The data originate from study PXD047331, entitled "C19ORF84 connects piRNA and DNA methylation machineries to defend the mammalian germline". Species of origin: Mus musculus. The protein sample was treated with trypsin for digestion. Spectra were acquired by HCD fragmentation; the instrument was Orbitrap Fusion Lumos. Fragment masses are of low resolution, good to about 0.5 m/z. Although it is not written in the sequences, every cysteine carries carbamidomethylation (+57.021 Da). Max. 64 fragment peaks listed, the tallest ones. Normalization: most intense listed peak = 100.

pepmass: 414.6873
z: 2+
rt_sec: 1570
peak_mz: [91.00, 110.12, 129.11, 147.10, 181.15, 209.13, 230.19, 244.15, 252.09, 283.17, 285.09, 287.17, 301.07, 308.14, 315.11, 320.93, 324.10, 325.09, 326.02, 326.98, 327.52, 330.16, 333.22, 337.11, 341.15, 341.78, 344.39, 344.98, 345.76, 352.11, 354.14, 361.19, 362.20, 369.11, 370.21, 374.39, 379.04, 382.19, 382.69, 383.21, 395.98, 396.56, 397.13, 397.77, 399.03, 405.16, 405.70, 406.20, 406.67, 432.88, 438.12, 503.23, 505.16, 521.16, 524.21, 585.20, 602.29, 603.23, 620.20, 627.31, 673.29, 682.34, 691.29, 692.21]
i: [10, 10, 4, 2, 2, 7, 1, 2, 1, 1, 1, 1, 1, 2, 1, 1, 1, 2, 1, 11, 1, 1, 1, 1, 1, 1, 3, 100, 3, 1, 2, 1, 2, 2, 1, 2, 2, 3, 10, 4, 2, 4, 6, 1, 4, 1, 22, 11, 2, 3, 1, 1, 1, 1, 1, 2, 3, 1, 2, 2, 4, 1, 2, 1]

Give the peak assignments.
405.70,p-18^2+
209.13,b2
129.11,y1-18
673.29,y6-18
602.29,y5-18
691.29,y6
620.20,y5
603.23,y5-18 M+1

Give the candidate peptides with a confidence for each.
#1 HADNM[+15.9949]PK | high